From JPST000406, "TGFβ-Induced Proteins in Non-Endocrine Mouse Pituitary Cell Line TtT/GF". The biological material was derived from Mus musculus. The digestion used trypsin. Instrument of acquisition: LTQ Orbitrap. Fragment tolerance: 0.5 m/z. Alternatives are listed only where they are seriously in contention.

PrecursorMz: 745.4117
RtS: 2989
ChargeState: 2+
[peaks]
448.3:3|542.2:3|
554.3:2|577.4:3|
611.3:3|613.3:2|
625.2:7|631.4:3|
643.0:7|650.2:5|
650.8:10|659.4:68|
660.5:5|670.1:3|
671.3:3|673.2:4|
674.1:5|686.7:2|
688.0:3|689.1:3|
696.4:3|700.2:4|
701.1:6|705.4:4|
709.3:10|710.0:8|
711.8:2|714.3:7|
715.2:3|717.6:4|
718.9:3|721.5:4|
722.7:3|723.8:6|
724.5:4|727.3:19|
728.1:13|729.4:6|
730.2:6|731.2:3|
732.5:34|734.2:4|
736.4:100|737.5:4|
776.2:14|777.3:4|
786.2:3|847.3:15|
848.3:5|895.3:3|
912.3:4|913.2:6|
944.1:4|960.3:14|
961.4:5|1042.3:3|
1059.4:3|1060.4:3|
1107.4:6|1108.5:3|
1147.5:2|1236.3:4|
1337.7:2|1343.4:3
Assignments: 625.2 [b6-H2O], 650.8 [y12-NH3++ or y12-H2O++], 659.4 [y12++], 696.4 [b7-H2O], 705.4 [y6], 714.3 [b7], 715.2 [b7 isotope], 736.4 [precursor-H2O++], 776.2 [y7], 777.3 [y7 isotope], 847.3 [y8], 848.3 [y8 isotope], 895.3 [b9-H2O], 960.3 [y9], 961.4 [y9 isotope], 1042.3 [b10], 1107.4 [y10], 1108.5 [y10 isotope], 1236.3 [b12]
Call: ATPLFIAAQEGHTK[Label:13C(6)] (very high, 99%)
Mods: a heavy SILAC label on K14
Theoretical neutral mass: 1488.8032 Da
Precursor mass error: +3.8 ppm
Explained intensity: 55%
Cleavages seen: 8 of 13
Observed mass: 1488.809 Da